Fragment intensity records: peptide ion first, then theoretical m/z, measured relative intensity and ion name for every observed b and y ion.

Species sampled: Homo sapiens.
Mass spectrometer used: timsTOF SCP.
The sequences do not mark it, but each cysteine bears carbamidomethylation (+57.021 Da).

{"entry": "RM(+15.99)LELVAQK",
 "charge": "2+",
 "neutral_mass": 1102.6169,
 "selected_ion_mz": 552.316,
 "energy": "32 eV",
 "mz_values": [275.171, 346.208, 417.228, 546.270, 558.361, 659.354, 758.423, 829.460, 957.519],
 "intensity_values": [69, 65, 45, 73, 98, 77, 100, 73, 58],
 "annotation": ["y2", "y3", "b3", "b4", "y5", "b5", "b6", "b7", "b8"]}

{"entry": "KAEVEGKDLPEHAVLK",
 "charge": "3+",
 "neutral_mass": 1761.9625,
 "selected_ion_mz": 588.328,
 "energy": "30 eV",
 "mz_values": [260.197, 284.184, 329.182, 359.265, 371.708, 397.232, 428.250, 429.222, 430.302, 453.774, 485.764, 511.287, 534.290, 557.293, 567.361, 575.335, 598.812, 603.846, 614.314, 667.341, 668.367, 696.404, 702.859, 717.901, 742.409, 752.394, 782.422, 793.457, 808.936, 817.941, 857.436, 906.541, 970.520, 1021.568, 1196.616, 1206.684],
 "intensity_values": [32, 19, 17, 14, 33, 100, 43, 55, 20, 67, 63, 41, 23, 13, 19, 32, 23, 58, 16, 17, 25, 20, 44, 26, 35, 27, 9, 70, 27, 25, 28, 27, 16, 12, 11, 6],
 "annotation": ["y2", "y5^2", "b3", "y3", "b7^2", "y7^2", "b4", "b8^2", "y4", "y8^2", "b9^2", "y9^2", "b10^2", "b5", "y5", "y10^2", "b11^2", "y11^2", "b6", "b12^2", "y12^2", "y6", "b13^2", "y13^2", "b7", "b14^2", "y14^2", "y7", "b15^2", "y15^2", "b8", "y8", "b9", "y9", "b11", "y11"]}

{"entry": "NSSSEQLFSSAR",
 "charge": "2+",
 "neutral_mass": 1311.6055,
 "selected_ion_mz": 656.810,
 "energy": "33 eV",
 "mz_values": [333.188, 420.220, 505.189, 567.289, 633.247, 680.373, 746.332, 808.431, 937.474, 1024.506, 1111.538],
 "intensity_values": [56, 100, 48, 45, 93, 44, 68, 25, 63, 59, 39],
 "annotation": ["y3", "y4", "b5", "y5", "b6", "y6", "b7", "y7", "y8", "y9", "y10"]}

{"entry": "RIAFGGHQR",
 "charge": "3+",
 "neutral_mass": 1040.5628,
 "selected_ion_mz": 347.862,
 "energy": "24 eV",
 "mz_values": [249.133, 270.192, 277.643, 303.178, 341.230, 440.236, 443.238, 488.298, 497.258, 545.319, 554.279, 602.341, 701.348, 772.385],
 "intensity_values": [48, 66, 30, 42, 34, 90, 100, 55, 52, 86, 96, 41, 67, 19],
 "annotation": ["y4^2", "b2", "y5^2", "y2", "b3", "y3", "y8^2", "b4", "y4", "b5", "y5", "b6", "y6", "y7"]}

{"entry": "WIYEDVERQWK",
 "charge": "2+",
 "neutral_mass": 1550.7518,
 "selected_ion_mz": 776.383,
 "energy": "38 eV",
 "mz_values": [300.171, 333.192, 592.277, 617.352, 707.304, 746.394, 845.463, 960.490, 1089.532, 1091.516, 1252.596, 1405.654],
 "intensity_values": [100, 36, 47, 27, 37, 44, 28, 57, 31, 26, 41, 46],
 "annotation": ["b2", "y2", "b4", "y4", "b5", "y5", "y6", "y7", "y8", "b8", "y9", "b10"]}

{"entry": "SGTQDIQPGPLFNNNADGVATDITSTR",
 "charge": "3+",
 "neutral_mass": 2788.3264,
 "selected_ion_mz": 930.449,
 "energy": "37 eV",
 "mz_values": [363.199, 374.167, 464.246, 489.194, 510.770, 577.330, 602.278, 603.802, 692.357, 717.845, 730.337, 774.866, 793.405, 827.389, 864.442, 884.411, 953.469, 963.511, 981.464, 981.979, 1020.532, 1030.506, 1094.535, 1094.548, 1135.559, 1151.077, 1206.596, 1241.616, 1320.639, 1355.659],
 "intensity_values": [24, 28, 35, 46, 33, 15, 67, 24, 33, 26, 100, 33, 45, 21, 82, 29, 36, 25, 15, 34, 37, 66, 29, 23, 20, 20, 25, 12, 11, 30],
 "annotation": ["y3", "b4", "y4", "b5", "y10^2", "y5", "b6", "y12^2", "y6", "y14^2", "b7", "y15^2", "y7", "b8", "y8", "b9", "y18^2", "y9", "b10", "y19^2", "y10", "y20^2", "y21^2", "b11", "y11", "y22^2", "y12", "b12", "y13", "b13"]}

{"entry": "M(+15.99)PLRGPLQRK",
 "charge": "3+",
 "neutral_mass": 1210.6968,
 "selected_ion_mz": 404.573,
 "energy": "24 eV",
 "mz_values": [303.214, 349.719, 431.272, 484.312, 532.838, 571.302, 641.409, 698.431],
 "intensity_values": [66, 75, 84, 60, 100, 58, 51, 99],
 "annotation": ["y2", "y6^2", "y3", "y8^2", "y9^2", "b5", "y5", "y6"]}

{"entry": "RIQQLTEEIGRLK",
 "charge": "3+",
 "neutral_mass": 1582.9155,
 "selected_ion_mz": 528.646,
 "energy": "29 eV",
 "mz_values": [263.658, 270.192, 320.200, 358.227, 370.724, 398.251, 416.298, 422.748, 435.246, 473.272, 473.319, 526.310, 584.820, 586.404, 593.843, 639.394, 662.870, 715.446, 719.412, 740.441, 844.489, 869.484, 945.536, 998.527, 1186.679],
 "intensity_values": [14, 19, 4, 25, 34, 14, 10, 21, 12, 18, 34, 100, 26, 24, 15, 37, 15, 33, 3, 17, 23, 1, 8, 25, 9],
 "annotation": ["b4^2", "b2", "b5^2", "y6^2", "b6^2", "b3", "y3", "y7^2", "b7^2", "y8^2", "y4", "b4", "b10^2", "y5", "y10^2", "b5", "b11^2", "y6", "b12^2", "b6", "y7", "b7", "y8", "b8", "y10"]}

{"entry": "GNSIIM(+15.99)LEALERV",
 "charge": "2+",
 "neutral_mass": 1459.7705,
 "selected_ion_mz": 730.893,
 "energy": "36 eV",
 "mz_values": [259.104, 274.187, 372.188, 403.230, 485.272, 516.314, 587.351, 632.307, 716.394, 745.391, 829.478, 874.434, 945.471, 976.513, 1089.597, 1202.681],
 "intensity_values": [49, 21, 54, 64, 59, 29, 100, 33, 85, 50, 44, 35, 35, 55, 64, 5],
 "annotation": ["b3", "y2", "b4", "y3", "b5", "y4", "y5", "b6", "y6", "b7", "y7", "b8", "b9", "y8", "y9", "y10"]}

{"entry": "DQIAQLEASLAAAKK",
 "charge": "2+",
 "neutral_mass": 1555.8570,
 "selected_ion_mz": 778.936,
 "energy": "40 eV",
 "mz_values": [244.093, 275.208, 357.177, 417.282, 428.214, 488.319, 556.273, 601.403, 669.357, 759.472, 869.436, 888.515, 956.468, 1001.599, 1129.658, 1200.695],
 "intensity_values": [90, 69, 32, 76, 100, 34, 77, 54, 59, 21, 79, 51, 54, 70, 42, 66],
 "annotation": ["b2", "y2", "b3", "y4", "b4", "y5", "b5", "y6", "b6", "y8", "b8", "y9", "b9", "y10", "y11", "y12"]}

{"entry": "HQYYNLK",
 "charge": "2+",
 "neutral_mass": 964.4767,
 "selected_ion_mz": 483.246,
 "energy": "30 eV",
 "mz_values": [260.197, 266.125, 374.240, 429.188, 537.303, 592.251, 700.366, 706.294, 819.378, 828.425],
 "intensity_values": [69, 70, 51, 91, 56, 100, 74, 22, 68, 69],
 "annotation": ["y2", "b2", "y3", "b3", "y4", "b4", "y5", "b5", "b6", "y6"]}

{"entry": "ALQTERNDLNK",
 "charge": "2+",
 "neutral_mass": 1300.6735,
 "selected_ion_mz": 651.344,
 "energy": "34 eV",
 "mz_values": [261.156, 313.187, 374.240, 414.235, 489.267, 603.310, 699.378, 759.411, 813.421, 888.453, 928.448, 989.501, 1041.532, 1155.575],
 "intensity_values": [100, 50, 90, 52, 64, 41, 7, 63, 41, 37, 22, 31, 51, 49],
 "annotation": ["y2", "b3", "y3", "b4", "y4", "y5", "b6", "y6", "b7", "y7", "b8", "y8", "b9", "b10"]}

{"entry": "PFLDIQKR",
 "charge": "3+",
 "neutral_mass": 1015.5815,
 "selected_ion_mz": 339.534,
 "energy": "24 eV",
 "mz_values": [303.214, 386.737, 431.272, 473.239, 544.357, 659.383, 772.468],
 "intensity_values": [100, 33, 59, 90, 72, 50, 53],
 "annotation": ["y2", "y6^2", "y3", "b4", "y4", "y5", "y6"]}

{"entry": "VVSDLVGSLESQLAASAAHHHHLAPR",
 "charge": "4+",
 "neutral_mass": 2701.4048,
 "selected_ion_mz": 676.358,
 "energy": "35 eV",
 "mz_values": [343.209, 401.203, 456.293, 502.768, 514.287, 538.286, 573.805, 593.352, 613.356, 652.840, 688.358, 730.411, 744.900, 757.409, 808.929, 852.445, 867.470, 870.493, 916.967, 973.509, 1004.529, 1045.536, 1095.070, 1214.626],
 "intensity_values": [39, 27, 49, 72, 47, 68, 45, 42, 33, 54, 54, 51, 100, 39, 76, 42, 44, 24, 46, 36, 18, 42, 10, 44],
 "annotation": ["y3", "b4", "y4", "y8^2", "b5", "y9^2", "y10^2", "y5", "b6", "y12^2", "y13^2", "y6", "y14^2", "b8", "y15^2", "y16^2", "y7", "b9", "y17^2", "y18^2", "y8", "y20^2", "y21^2", "b12"]}